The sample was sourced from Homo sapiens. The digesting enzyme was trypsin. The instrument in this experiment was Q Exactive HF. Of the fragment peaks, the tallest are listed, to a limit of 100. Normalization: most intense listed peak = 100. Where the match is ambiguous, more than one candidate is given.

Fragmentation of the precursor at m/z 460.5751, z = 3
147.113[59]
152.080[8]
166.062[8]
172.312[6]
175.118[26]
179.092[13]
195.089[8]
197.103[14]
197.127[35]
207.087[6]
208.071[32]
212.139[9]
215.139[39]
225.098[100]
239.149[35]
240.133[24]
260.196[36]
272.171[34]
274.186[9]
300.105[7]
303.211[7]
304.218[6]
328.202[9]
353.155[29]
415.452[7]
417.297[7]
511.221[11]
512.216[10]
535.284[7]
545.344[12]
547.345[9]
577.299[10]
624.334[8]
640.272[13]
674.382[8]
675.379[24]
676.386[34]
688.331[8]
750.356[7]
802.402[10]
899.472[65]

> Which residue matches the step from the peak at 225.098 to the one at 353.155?
Between the peaks lies a gap of 128.057, matching glutamine (Q), for which the residue mass is 128.059.

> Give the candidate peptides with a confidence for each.
SHQKPPQGMEIK 0.99

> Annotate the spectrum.
b2 at 225.10, y8 at 899.47, y1 at 147.11, y2 at 260.20, b3 at 353.16, a2 at 197.10, internal-PPQGME at 640.27, y7 at 802.40, y5 at 577.30, y6-17 at 688.33, b2-18 at 207.09

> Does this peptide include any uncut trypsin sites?
The peptide contains none.

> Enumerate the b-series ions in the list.
b2 and b3.

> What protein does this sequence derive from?
Phosphoacetylglucosamine mutase (PGM3, O95394), residues 256 to 267.

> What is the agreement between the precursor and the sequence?
theoretical_mz=460.5748; error=+0.5 ppm.